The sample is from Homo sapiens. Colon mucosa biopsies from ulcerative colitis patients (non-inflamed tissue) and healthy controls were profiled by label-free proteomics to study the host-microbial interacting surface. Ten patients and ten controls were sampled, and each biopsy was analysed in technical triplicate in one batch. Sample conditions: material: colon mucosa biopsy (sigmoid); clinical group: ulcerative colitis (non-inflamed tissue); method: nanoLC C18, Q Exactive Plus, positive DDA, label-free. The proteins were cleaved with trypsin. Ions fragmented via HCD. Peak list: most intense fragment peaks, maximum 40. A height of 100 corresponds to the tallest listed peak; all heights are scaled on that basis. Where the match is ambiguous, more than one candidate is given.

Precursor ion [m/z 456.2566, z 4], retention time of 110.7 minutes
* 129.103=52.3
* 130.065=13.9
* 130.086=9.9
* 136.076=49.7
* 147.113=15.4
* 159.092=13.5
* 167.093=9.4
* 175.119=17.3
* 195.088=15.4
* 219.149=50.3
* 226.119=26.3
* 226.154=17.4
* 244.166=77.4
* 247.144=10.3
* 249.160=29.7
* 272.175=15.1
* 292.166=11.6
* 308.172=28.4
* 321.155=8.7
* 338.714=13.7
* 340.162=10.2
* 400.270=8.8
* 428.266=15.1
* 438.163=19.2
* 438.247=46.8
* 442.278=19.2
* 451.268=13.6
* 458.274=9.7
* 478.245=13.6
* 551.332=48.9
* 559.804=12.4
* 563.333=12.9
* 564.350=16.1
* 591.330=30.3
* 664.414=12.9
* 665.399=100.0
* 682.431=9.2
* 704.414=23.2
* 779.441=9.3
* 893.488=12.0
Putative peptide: LYKWLPQNDLLGHPK, 0.50; LYKWIPQNDLLGHPK, 0.50
Leucine and isoleucine cannot be told apart here.
Observed mass: 1820.997 Da
Labelled peaks (top candidate): 129.103 (y1-H2O+); 130.086 (y1-NH3+); 136.076 (Y immonium); 147.113 (y1+); 159.092 (W immonium); 167.093 (internal GH-CO); 195.088 (internal GH); 226.119 (internal PQ); 226.154 (y2-H2O+); 244.166 (y2+); 249.160 (a2+); 292.166 (internal YK); 308.172 (internal LGH); 340.162 (internal PQN); 428.266 (internal KWL); 438.247 (y4+); 478.245 (internal YKW); 551.332 (y5+); 559.804 (y10++); 563.333 (a4+); 591.330 (b4+); 664.414 (y6+); 704.414 (b5+); 779.441 (y7+); 893.488 (y8+)